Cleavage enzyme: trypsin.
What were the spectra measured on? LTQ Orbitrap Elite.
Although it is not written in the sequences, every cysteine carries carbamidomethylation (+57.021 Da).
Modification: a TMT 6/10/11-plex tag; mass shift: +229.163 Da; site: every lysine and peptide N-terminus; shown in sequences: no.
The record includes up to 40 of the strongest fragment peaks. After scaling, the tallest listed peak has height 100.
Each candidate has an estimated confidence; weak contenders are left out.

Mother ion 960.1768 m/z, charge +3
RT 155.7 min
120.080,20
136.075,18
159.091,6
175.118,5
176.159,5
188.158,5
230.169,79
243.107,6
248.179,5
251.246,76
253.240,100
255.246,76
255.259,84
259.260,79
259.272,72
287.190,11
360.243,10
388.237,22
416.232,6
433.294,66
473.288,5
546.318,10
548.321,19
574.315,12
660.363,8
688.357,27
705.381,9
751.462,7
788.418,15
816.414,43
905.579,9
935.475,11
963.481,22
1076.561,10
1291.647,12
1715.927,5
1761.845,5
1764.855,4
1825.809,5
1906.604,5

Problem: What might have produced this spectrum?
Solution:
1. GTWNQFLSGAYLQYDKN[Deamidated]GK [0.99]

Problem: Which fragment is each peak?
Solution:
- Imm-F, 120.08
- Imm-Y, 136.08
- Imm-W, 159.09
- whole tag, 230.17
- b1, 287.19
- a2, 360.24
- b2, 388.24
- y2, 433.29
- a3, 546.32
- y3, 548.32
- b3, 574.32
- a4, 660.36
- b4, 688.36
- a5, 788.42
- b5, 816.41
- y4, 905.58
- b6, 963.48
- b7, 1076.56
- b10, 1291.65
- y11, 1715.93

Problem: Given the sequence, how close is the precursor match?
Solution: theoretical_mz=960.1829; error=-6.4 ppm.

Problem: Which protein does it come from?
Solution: Vitellinogen open beta-sheet domain-containing protein (MGAL_10B011716, A0A8B6HL13), residues 1398 to 1416; the same sequence is also encoded elsewhere (other genes: 1).

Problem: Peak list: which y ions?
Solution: y2, y3, y4 and y11.

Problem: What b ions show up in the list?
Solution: b1, b2, b3, b4, b5, b6, b7 and b10.